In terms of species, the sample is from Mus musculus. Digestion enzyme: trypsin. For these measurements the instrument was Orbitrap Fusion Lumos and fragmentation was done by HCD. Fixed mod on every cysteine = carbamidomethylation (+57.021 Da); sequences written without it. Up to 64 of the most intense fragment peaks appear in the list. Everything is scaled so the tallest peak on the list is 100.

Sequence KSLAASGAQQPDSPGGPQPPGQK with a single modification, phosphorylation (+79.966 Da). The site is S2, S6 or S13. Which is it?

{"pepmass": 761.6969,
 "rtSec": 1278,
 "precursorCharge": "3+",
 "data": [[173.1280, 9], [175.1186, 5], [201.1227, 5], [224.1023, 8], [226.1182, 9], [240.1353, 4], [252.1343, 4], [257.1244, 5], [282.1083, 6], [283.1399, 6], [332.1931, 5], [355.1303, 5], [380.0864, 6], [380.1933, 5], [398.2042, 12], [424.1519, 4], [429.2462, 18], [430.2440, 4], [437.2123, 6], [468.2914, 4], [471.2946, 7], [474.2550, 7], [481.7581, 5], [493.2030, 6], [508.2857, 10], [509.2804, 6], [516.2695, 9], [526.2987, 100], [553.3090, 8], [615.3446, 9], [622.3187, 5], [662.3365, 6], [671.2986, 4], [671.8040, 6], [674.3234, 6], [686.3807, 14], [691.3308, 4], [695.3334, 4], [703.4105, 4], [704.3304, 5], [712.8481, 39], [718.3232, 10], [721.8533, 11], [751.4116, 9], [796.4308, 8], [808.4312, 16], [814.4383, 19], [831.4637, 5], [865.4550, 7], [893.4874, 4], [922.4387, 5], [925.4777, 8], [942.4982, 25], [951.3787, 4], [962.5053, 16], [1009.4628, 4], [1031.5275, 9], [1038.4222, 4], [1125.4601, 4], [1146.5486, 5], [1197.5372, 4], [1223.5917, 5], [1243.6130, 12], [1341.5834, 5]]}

It is S13, and not S6, that fits b8+ at 686.3807, b9+ at 814.4383 and b10+ at 942.4982. The observation of b8+ at 686.3807, b9+ at 814.4383 and b10+ at 942.4982 is consistent with S13 and inconsistent with S2. Modified at S13: KSLAASGAQQPDS[Phospho]PGGPQPPGQK.

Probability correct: 99%
Ion assignments: 332.1931 = y3+, 429.2462 = y4+, 526.2987 = y5+, 751.4116 = y7+, 808.4312 = y8+, 865.4550 = y9+, 962.5053 = y10+, 481.7581 = y10++, 1341.5834 = y13+, 671.2986 = y13++, 471.2946 = b5+, 615.3446 = b7+, 686.3807 = b8+, 814.4383 = b9+, 942.4982 = b10+, 1031.5275 = y11-H3PO4+, 516.2695 = y11-H3PO4++, 1146.5486 = y12-H3PO4+, 1243.6130 = y13-H3PO4+, 796.4308 = b9-H2O+, 925.4777 = b10-NH3+, 1223.5917 = b13-H3PO4+, 173.1280 = internal-SL-CO, 201.1227 = internal-SL, 226.1182 = internal-QP, 252.1343 = internal-PPG, 257.1244 = internal-QQ, 283.1399 = internal-GPQ, 380.0864 = internal-PDS[Phospho], 380.1933 = internal-GPQP, 437.2123 = internal-PGGPQ, 671.8040 = y13++ M+1